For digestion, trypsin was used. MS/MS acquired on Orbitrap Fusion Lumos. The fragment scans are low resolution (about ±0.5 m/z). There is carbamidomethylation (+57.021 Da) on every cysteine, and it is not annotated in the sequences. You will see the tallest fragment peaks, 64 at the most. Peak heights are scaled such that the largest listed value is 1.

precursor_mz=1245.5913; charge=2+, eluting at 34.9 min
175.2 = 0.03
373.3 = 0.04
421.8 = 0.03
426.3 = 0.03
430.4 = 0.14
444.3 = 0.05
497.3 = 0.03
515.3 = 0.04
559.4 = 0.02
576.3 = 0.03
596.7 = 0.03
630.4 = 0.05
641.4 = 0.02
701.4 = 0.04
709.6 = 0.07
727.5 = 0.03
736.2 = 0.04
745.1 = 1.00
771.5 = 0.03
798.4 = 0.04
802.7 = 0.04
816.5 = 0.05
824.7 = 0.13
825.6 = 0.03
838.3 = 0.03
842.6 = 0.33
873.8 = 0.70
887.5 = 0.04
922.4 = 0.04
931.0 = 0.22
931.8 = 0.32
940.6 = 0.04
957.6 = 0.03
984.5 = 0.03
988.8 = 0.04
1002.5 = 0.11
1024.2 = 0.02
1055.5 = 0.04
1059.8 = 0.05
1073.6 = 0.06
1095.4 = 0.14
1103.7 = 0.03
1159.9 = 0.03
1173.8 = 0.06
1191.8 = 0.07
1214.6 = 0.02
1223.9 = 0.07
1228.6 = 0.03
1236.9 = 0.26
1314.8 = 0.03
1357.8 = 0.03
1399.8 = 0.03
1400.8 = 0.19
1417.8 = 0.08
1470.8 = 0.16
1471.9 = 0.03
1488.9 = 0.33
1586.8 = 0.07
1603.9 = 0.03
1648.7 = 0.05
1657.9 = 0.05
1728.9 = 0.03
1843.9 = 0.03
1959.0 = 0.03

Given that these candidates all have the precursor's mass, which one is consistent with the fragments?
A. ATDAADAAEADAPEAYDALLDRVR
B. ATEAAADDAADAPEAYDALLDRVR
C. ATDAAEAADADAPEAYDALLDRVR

Option B, ATEAAADDAADAPEAYDALLDRVR. How many b and y ions match? 19 for A, 29 for B and 23 for C.

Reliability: 99%
Annotation: 175.2: y1; 373.3: b4; 426.3: b5-H2O; 430.4: y3; 444.3: b5; 497.3: b6-H2O; 515.3: b6; 630.4: b7; 641.4: y5-NH3; 709.6: y12++; 727.5: b8-H2O; 745.1: y13++; 771.5: y6; 798.4: b9-H2O; 802.7: y14++; 816.5: b9; 824.7: y7-H2O; 842.6: y7; 873.8: y16++; 887.5: b10; 931.0: y17++; 940.6: y8-NH3; 957.6: y8; 984.5: b11-H2O; 988.8: y18++; 1002.5: b11; 1024.2: y19++; 1055.5: b12-H2O; 1059.8: y20++; 1073.6: b12; 1095.4: y21++; 1103.7: y9-NH3; 1159.9: y22++; 1173.8: y10-H2O; 1191.8: y10; 1236.9: p-H2O++; 1399.8: y12-H2O; 1400.8: y12-NH3; 1417.8: y12; 1470.8: y13-H2O; 1488.9: y13; 1586.8: y14-NH3; 1603.9: y14; 1648.7: b17; 1657.9: y15-NH3; 1728.9: y16-NH3; 1843.9: y17-NH3; 1959.0: y18-NH3